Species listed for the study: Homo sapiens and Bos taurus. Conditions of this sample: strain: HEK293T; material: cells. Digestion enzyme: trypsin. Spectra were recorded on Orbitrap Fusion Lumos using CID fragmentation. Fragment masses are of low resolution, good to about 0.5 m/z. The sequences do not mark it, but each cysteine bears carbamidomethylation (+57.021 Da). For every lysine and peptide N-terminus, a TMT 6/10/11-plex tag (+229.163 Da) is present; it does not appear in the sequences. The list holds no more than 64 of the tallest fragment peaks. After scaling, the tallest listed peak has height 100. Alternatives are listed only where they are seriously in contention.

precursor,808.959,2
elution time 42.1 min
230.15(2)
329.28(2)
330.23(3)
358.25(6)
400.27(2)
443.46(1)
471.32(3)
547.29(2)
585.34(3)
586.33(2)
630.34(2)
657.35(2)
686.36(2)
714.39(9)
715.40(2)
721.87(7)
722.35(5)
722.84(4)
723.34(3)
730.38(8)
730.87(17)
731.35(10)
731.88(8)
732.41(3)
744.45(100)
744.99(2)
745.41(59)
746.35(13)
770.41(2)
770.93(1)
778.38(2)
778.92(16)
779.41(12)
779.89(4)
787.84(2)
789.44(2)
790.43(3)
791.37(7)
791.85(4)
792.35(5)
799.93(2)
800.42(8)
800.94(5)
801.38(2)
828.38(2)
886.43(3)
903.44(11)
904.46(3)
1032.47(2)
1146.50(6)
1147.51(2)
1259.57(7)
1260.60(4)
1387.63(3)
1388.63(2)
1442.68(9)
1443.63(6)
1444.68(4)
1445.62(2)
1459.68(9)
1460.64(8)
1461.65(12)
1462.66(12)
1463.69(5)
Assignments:
y5	903.44
y6 +E	1032.47
y7 +N	1146.50
y8 +L	1259.57
b1 +Q	358.25
b2 +L	471.32
b3 +N	585.34
b4 +E	714.39
b5 +N	828.38
b8 +KQE	1442.68
b8++	721.87
y5-NH3	886.43
a1	330.23
a4	686.36
parent-H2O++	799.93
b4 13C	715.40
y5 13C	904.46
y7 13C	1147.51
y8 13C	1260.60
b8 13C	1443.63
Rank 1: QLNENKQER
Probability: 90%
Calculated monoisotopic mass: 1615.9048 Da
Matched intensity: 20%
Cleavages seen: 6 of 8
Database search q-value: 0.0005
Order taken from the database: K6-E8